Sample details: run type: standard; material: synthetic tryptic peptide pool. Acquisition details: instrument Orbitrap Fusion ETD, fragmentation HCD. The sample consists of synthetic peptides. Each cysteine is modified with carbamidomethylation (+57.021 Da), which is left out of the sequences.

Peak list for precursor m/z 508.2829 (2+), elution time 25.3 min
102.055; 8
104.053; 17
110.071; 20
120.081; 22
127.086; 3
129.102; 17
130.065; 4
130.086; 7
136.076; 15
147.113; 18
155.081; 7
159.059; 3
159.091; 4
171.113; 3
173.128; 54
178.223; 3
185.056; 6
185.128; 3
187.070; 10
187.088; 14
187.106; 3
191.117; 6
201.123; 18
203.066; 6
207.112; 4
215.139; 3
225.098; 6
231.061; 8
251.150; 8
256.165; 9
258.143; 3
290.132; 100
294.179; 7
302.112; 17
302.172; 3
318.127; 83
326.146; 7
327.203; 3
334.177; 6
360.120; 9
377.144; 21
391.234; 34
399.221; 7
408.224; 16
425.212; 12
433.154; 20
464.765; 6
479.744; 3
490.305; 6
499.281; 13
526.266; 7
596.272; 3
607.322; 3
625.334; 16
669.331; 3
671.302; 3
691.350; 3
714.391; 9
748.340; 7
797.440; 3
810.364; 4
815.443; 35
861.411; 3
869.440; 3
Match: SLTSHVPFK
Assignment confidence: confident, 99%
PTMs: none; Molecular formula: C47H74N12O13; Calculated mass: 1014.5498 Da; Precursor error: +1.4 ppm; Explained intensity: 44%; Backbone bonds with an ion: 7 of 8; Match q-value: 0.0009; Peptide ends: one end was not made by the enzyme
Fragment assignments: 110.071 is immonium H | 120.081 is immonium F | 129.102 is y1-H2O | 130.086 is y1-NH3 | 147.113 is y1 | 173.128 is a2 | 201.123 is b2 | 294.179 is y2 | 302.172 is b3 | 326.146 is internal TSH | 391.234 is y3 | 399.221 is y7-H2O++ | 408.224 is y7++ | 425.212 is internal TSHV | 464.765 is y8++ | 490.305 is y4 | 499.281 is parent-H2O++ | 526.266 is b5 | 607.322 is b6-H2O | 625.334 is b6 | 714.391 is y6 | 797.440 is y7-H2O | 815.443 is y7 | 869.440 is b8